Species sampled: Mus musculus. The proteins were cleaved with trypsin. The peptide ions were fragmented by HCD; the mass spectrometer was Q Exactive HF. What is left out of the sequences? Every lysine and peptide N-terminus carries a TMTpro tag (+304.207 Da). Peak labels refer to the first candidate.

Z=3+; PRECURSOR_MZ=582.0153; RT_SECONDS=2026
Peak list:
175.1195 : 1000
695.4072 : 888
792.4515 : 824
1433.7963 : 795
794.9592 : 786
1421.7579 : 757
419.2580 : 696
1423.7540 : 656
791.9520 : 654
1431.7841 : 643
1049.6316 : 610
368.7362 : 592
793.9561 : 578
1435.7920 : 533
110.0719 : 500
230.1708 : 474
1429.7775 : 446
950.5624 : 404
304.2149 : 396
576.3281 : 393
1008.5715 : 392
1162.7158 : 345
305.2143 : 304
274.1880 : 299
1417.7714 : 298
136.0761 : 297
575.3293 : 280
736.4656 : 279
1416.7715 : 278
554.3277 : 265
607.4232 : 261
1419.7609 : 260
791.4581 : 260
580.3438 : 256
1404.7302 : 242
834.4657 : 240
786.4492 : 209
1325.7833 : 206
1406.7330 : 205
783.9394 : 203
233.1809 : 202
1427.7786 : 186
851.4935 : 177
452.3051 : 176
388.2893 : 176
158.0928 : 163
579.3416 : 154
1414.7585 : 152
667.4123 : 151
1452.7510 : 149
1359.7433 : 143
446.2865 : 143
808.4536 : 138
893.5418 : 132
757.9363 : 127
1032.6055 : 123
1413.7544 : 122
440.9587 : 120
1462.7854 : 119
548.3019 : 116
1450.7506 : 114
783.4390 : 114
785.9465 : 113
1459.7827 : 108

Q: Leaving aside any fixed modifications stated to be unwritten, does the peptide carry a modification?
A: No, nothing to report.

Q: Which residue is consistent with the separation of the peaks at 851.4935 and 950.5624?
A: A gap of 99.0689 fits valine (V), residue mass 99.0684.

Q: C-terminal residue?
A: It is arginine (R).

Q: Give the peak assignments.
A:
m/z 175.1195: y1 +R
m/z 607.4232: y2 +K
m/z 304.2149: y2²⁺
m/z 736.4656: y3 +E
m/z 368.7362: y3²⁺
m/z 851.4935: y4 +D
m/z 950.5624: y5 +V
m/z 1049.6316: y6 +V
m/z 1162.7158: y7 +I
m/z 1325.7833: y8 +Y
m/z 419.2580: b1 +N
m/z 695.4072: b3 +YI
m/z 893.5418: b5 +VV
m/z 1008.5715: b6 +D
m/z 158.0928: y1-NH3
m/z 834.4657: y4-NH3
m/z 1032.6055: y6-NH3
m/z 554.3277: a2
m/z 667.4123: a3
m/z 136.0761: imm(Y)
m/z 305.2143: intact tag

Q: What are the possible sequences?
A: NYIVVDEKR, high

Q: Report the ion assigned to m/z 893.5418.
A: m/z 893.5418 is b5: the first 5 residues (NYIVV), charge 1+.

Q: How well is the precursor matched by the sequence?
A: Calc. m/z 582.0131, error +3.7 ppm.

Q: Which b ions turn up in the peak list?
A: b1, b3, b5 and b6.

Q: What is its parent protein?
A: Unconventional myosin-XVIIIa (Myo18a, Q9JMH9), residues 1135 to 1143.